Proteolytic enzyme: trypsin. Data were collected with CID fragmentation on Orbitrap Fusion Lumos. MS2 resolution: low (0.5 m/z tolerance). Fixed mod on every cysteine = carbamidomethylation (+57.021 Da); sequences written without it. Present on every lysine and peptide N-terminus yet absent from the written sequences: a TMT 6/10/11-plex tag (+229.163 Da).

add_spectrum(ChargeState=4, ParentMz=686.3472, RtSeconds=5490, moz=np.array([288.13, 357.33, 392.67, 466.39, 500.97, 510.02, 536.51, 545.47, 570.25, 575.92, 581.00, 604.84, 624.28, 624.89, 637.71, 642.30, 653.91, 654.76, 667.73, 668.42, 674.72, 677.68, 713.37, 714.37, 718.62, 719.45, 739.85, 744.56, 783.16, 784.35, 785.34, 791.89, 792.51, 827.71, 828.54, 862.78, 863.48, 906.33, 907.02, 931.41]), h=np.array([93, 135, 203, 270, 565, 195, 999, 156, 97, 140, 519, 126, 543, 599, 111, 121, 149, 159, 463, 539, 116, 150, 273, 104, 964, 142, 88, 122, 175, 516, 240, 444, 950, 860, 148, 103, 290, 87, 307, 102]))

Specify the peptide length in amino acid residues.
It has 23 residues.

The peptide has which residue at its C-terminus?
That is lysine (K).

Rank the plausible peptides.
EDPAAAFSAAFTSPGSHHANGNK
Reliability: high, 99%
Other contenders: none

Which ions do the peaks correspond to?
- 575.92: y9++ or y15+++
- 604.84: y16+++
- 624.28: b4-H2O or y10++
- 642.30: b4
- 653.91: y17+++
- 654.76: b11++
- 667.73: y11++
- 677.68: y18+++
- 713.37: b5
- 714.37: b5 isotope
- 718.62: y12++
- 784.35: b6
- 785.34: b6 isotope
- 791.89: y13++
- 827.71: y14++
- 906.33: y16++
- 931.41: b7